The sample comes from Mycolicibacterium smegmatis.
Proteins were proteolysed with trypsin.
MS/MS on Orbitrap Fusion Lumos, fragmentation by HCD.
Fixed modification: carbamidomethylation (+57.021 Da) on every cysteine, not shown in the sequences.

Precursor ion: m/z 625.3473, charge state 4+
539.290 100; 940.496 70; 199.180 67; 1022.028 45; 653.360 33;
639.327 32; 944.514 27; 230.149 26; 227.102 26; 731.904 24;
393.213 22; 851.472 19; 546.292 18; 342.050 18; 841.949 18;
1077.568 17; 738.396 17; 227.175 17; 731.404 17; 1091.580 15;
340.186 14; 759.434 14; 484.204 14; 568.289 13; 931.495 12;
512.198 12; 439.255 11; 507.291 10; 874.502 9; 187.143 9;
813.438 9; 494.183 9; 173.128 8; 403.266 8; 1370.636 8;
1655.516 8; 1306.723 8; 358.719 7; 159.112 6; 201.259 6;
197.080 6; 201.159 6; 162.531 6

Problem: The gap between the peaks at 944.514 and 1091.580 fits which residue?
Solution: A difference of 147.066 is observed; it matches phenylalanine (F), residue mass 147.068.

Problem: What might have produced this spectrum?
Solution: {"IITKYPTGYGVTLFNALQDKGAK": "confident, 99%"}

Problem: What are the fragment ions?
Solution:
y4: 403.266
y7: 759.434
y9: 944.514
y10: 1091.580
y10++: 546.292
y12++: 653.360
y14++: 731.404
y18++: 940.496
y19++: 1022.028
b2: 227.175
b6++: 358.719
b8: 874.502
y8-NH3: 813.438
y18-H2O++: 931.495
b10-NH3: 1077.568
a2: 199.180
TK internal: 230.149
TKY internal: 393.213
y14++ M+1: 731.904

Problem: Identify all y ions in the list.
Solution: y4, y7, y9, y10, y12, y14, y18 and y19.

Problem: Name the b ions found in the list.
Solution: b2, b6 and b8.